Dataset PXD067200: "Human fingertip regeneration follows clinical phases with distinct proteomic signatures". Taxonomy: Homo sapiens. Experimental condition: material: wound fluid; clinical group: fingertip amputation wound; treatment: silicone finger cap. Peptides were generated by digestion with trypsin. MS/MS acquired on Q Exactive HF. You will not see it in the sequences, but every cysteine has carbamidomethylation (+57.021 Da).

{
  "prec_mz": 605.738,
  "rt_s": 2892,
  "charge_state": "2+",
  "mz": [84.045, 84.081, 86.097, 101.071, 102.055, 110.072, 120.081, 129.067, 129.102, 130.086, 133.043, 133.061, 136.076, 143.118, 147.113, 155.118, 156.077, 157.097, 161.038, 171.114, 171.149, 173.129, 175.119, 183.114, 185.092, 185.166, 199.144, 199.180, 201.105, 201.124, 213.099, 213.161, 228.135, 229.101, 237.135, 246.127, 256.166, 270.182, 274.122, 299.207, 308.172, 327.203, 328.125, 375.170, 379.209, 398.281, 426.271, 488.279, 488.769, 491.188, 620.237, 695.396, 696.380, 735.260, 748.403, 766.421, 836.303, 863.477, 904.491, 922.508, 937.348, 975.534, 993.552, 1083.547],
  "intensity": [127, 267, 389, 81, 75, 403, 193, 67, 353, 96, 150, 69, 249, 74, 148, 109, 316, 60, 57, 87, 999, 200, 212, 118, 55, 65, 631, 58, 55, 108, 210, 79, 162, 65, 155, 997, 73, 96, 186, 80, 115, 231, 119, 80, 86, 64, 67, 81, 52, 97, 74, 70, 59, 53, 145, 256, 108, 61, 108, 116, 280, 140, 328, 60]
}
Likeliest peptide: CLTTDEYDGH - 99%
Modifications: only the fixed ones
Cleavages seen: 8 of 9
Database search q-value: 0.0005
Taxon: Homo sapiens
Peptide ends: one end was not made by the enzyme
Order taken from the database: C1-L2
Interpreted peaks:
84.045 → immonium E-H2O
86.097 → immonium L/I
102.055 → immonium E
110.072 → immonium H
133.043 → a1
136.076 → immonium Y
156.077 → y1
213.099 → y2
246.127 → a2
274.122 → b2
328.125 → y3
375.170 → b3
491.188 → y4
620.237 → y5
735.260 → y6
836.303 → y7
937.348 → y8